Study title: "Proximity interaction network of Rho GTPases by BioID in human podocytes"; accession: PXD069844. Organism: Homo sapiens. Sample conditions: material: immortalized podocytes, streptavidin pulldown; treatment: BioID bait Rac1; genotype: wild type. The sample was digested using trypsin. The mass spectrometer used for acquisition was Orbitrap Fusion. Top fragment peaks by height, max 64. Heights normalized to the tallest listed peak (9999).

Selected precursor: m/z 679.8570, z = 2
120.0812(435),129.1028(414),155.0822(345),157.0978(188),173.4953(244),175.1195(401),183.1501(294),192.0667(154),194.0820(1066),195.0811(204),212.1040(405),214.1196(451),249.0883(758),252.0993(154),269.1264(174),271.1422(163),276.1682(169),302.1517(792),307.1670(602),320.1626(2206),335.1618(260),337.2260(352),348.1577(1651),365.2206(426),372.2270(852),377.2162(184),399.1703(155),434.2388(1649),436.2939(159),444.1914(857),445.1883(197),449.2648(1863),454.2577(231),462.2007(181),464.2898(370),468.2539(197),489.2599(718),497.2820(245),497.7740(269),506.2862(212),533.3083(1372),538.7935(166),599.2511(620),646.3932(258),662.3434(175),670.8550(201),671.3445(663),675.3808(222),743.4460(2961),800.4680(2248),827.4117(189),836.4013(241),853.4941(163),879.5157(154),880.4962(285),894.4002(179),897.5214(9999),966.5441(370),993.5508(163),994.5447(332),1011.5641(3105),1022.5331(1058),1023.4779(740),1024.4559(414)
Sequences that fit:
  [Formyl]-YGVNPGPIVGTTR (0.85)
Molecular formula: C60H95N17O19 | Theoretical neutral mass: 1357.6990 Da | Error: +0.3 ppm | Backbone bonds with an ion: 12 of 12 | Measured neutral mass: 1357.699 Da | Residues whose order the peaks leave open: none
Interpreted peaks:
120.0812(435) "unknown",129.1028(414) "internal-GV-CO",155.0822(345) "internal-PG",157.0978(188) "internal-GV",173.4953(244) "unknown",175.1195(401) "y1+",183.1501(294) "unknown",192.0667(154) "b1+",194.0820(1066) "unknown",195.0811(204) "unknown",212.1040(405) "internal-NP",214.1196(451) "internal-VN",249.0883(758) "b2+",252.0993(154) "unknown",269.1264(174) "internal-NPG",271.1422(163) "internal-GVN",276.1682(169) "y2+",302.1517(792) "unknown",307.1670(602) "unknown",320.1626(2206) "a3+",335.1618(260) "unknown",337.2260(352) "unknown",348.1577(1651) "b3+",365.2206(426) "internal-PGPI",372.2270(852) "y7++",377.2162(184) "y3+",399.1703(155) "unknown",434.2388(1649) "y4+",436.2939(159) "unknown",444.1914(857) "b4-H2O+",445.1883(197) "unknown",449.2648(1863) "y9++",454.2577(231) "unknown",462.2007(181) "b4+",464.2898(370) "internal-PGPIV",468.2539(197) "unknown",489.2599(718) "unknown",497.2820(245) "y10-H2O++",497.7740(269) "y10-NH3++",506.2862(212) "y10++",533.3083(1372) "y5+",538.7935(166) "unknown",599.2511(620) "b6-NH3+",646.3932(258) "y6+",662.3434(175) "unknown",670.8550(201) "prec-H2O++",671.3445(663) "prec-NH3++",675.3808(222) "unknown",743.4460(2961) "y7+",800.4680(2248) "y8+",827.4117(189) "unknown",836.4013(241) "unknown",853.4941(163) "unknown",879.5157(154) "y9-H2O+",880.4962(285) "y9-NH3+",894.4002(179) "unknown",897.5214(9999) "y9+",966.5441(370) "unknown",993.5508(163) "y10-H2O+",994.5447(332) "y10-NH3+",1011.5641(3105) "y10+",1022.5331(1058) "unknown",1023.4779(740) "unknown",1024.4559(414) "unknown"